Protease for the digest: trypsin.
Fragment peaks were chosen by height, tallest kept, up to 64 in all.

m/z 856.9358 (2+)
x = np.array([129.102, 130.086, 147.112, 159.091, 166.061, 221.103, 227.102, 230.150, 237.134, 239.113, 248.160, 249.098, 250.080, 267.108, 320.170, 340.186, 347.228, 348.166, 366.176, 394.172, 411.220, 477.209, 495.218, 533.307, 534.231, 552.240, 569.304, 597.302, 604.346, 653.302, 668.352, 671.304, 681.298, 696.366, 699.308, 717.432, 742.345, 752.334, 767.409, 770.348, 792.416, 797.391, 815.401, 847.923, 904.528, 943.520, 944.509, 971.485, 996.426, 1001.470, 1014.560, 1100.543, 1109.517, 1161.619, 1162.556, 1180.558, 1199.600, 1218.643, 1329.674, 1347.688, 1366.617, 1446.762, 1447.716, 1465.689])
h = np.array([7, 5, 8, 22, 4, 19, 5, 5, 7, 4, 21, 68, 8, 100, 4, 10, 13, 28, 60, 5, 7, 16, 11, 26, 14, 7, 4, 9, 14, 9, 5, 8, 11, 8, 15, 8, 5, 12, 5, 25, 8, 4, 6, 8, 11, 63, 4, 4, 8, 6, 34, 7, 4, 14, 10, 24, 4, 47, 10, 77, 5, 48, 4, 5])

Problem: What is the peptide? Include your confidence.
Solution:
1) EHVEGFAPELAWVTK, very strong

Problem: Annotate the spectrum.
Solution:
y1-H2O: 129.10
y1-NH3: 130.09
y1: 147.11
immonium W: 159.09
int(PE): 227.10
y2-H2O: 230.15
int(HV): 237.13
a2: 239.11
y2: 248.16
b2-H2O: 249.10
b2: 267.11
int(PEL): 340.19
y3: 347.23
b3-H2O: 348.17
b3: 366.18
int(APEL): 411.22
b4-H2O: 477.21
b4: 495.22
y4: 533.31
b5-H2O: 534.23
b5: 552.24
int(PELAW): 597.30
y5: 604.35
b6-H2O: 681.30
int(PELAWV): 696.37
b6: 699.31
y6: 717.43
a7: 742.35
b7-H2O: 752.33
b7: 770.35
y14²⁺: 792.42
precursor-H2O²⁺: 847.92
y8: 943.52
b9: 996.43
y9: 1014.56
b10: 1109.52
y10: 1161.62
b11-H2O: 1162.56
b11: 1180.56
y11: 1218.64
y12-H2O: 1329.67
y12: 1347.69
y13: 1446.76
b13: 1465.69

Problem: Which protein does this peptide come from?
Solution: Proline--tRNA ligase (SMACR_01158, A0A8S8ZFQ8), residues 126 to 140.

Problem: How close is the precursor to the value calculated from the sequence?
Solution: Theory gives m/z 856.9358; the error is then 0.0 ppm.

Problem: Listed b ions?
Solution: b2, b3, b4, b5, b6, b7, b9, b10, b11 and b13.